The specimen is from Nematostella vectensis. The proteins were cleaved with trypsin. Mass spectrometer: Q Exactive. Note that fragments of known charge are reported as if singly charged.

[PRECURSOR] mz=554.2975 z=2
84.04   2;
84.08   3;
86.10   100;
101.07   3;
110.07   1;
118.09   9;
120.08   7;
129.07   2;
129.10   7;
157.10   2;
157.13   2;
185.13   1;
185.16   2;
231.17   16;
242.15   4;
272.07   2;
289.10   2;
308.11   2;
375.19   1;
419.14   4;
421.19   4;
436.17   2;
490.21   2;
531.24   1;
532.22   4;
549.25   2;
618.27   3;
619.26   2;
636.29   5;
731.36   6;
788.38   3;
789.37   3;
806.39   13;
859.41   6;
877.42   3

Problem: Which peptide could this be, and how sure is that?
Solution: QC[Carbamidomethyl]FLSLGALV (prob. 99%)

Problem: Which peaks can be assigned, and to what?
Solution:
84.04,imm Q-NH3
86.10,imm L/I
101.07,a1
118.09,y1
120.08,imm F
129.07,int. GA
157.13,int. AL-CO
185.13,int. AL
231.17,y2
242.15,int. LGA
272.07,b2-NH3
289.10,b2
308.11,int. C[Carbamidomethyl]F
419.14,b3-NH3
421.19,int. C[Carbamidomethyl]FL
436.17,b3
531.24,b4-H2O
532.22,b4-NH3
549.25,b4
618.27,b5-H2O
619.26,b5-NH3
636.29,b5
731.36,b6-H2O
788.38,b7-H2O
789.37,b7-NH3
806.39,b7
859.41,b8-H2O
877.42,b8